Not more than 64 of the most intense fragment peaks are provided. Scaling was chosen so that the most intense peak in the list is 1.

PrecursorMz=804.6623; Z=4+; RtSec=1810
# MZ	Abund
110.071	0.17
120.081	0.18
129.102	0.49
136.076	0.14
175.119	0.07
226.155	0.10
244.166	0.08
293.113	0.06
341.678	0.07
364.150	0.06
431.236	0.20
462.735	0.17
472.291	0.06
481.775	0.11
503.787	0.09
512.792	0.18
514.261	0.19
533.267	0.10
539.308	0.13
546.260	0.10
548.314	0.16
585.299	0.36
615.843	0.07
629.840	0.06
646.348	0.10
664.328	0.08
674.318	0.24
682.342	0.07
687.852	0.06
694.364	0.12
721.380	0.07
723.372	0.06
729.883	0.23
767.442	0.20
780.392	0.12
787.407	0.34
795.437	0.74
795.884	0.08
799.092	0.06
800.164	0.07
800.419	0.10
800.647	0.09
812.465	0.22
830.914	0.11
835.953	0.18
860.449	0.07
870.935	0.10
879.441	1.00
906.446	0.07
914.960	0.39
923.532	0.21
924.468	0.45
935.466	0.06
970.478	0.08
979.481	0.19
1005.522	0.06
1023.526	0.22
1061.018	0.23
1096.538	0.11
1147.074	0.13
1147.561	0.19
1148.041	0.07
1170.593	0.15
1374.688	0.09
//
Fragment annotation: 175.119 (y1), 431.236 (y4), 546.260 (y5), 674.318 (y6), 787.407 (y7), 924.468 (y8), 462.735 (y8++), 1023.526 (y9), 1170.593 (y10), 1374.688 (y12), 687.852 (y12++), 723.372 (y13++), 780.392 (y14++), 830.914 (y15++), 879.441 (y16++), 914.960 (y17++), 979.481 (y18++), 1061.018 (y19++), 1096.538 (y20++), 514.261 (b4), 585.299 (b5), 682.342 (b6), 341.678 (b6++), 795.437 (b7), 923.532 (b8), 512.792 (b9++), 548.314 (b10++), 629.840 (b11++), 694.364 (b12++), 729.883 (b13++), 906.446 (y8-H2O), 1005.522 (y9-H2O), 870.935 (y16-NH3++), 970.478 (y18-H2O++), 503.787 (b9-H2O++), 539.308 (b10-H2O++), 721.380 (b13-NH3++), 767.442 (a7), 800.164 (precursor-H2O++++), 293.113 (int. YE), 364.150 (int. AYE), 110.071 (Imm-H), 120.081 (Imm-F), 136.076 (Imm-Y), 800.419 (precursor-H2O++++ isotope)
Candidate: LREDAPIKTAYEAPTNAGFFVHLQDAQGR - 0.99
Formula: C143H219N41O44
Calculated mass: 3214.6160 Da
Bond coverage: 22 of 28
Protein: OmpA/MotB domain protein (Amuc_0682, B2UPY4)
Protein positions: 244-272
Protein's organism: Akkermansia muciniphila

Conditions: The analysed material came from Akkermansia muciniphila ATCC BAA-835. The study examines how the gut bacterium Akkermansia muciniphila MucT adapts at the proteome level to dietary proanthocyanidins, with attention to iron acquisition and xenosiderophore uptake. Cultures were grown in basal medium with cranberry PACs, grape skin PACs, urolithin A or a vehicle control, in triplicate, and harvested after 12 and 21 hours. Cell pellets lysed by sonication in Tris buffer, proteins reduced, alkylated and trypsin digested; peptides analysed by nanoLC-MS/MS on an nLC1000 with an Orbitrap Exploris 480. Conditions of this sample: strain: MucT (ATCC BAA-835); material: cells; medium: basal medium; treatment: vehicle control; time: 21 h. The digesting enzyme was trypsin. The mass spectrometer used was Orbitrap Exploris 480, with HCD as the fragmentation method.